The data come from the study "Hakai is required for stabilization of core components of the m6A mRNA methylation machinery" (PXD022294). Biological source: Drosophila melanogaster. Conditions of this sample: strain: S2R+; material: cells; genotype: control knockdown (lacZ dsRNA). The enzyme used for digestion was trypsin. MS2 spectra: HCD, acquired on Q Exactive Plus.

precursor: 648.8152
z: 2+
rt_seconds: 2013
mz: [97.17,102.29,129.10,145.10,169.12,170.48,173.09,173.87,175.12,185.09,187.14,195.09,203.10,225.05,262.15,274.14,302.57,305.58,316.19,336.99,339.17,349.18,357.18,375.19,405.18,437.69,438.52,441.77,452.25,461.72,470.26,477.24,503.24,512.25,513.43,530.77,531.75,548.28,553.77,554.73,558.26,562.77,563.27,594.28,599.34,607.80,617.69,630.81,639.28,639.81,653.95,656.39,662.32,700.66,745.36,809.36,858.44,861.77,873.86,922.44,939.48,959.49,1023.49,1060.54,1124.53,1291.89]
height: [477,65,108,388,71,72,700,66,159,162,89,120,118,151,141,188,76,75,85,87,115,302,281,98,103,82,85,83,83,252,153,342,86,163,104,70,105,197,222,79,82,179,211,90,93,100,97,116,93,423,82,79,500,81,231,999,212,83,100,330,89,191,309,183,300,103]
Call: TATTLM(ox)NAQSSR (almost certain)
Modified residues: oxidation on M6; Formula: C50H89N17O21S; Calculated monoisotopic mass: 1295.6140 Da; Error: +1.5 ppm; Share of listed intensity explained: 70%; Cleavages seen: 10 of 11; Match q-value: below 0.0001; From protein: Kinesin-like protein Klp61F (Klp61F, P46863); Observed mass: 1295.616 Da
Identified fragments:
- a2, 145.10
- b2, 173.09
- y1, 175.12
- int TT-H2O, 185.09
- int TT, 203.10
- y2, 262.15
- b3, 274.14
- int TTL, 316.19
- y3, 349.18
- b4-H2O, 357.18
- b4, 375.19
- y7(2+), 405.18
- y8(2+), 461.72
- b5-H2O, 470.26
- y4, 477.24
- y9(2+), 512.25
- y10-CH4SO(2+), 530.77
- y5, 548.28
- y10-H2O(2+), 553.77
- y10(2+), 562.77
- y10(2+) M+1, 563.27
- prec-H2O(2+), 639.81
- y6, 662.32
- y7-CH4SO, 745.36
- y7, 809.36
- y8-CH4SO, 858.44
- y8, 922.44
- y9-CH4SO, 959.49
- y9, 1023.49
- y10-CH4SO, 1060.54
- y10, 1124.53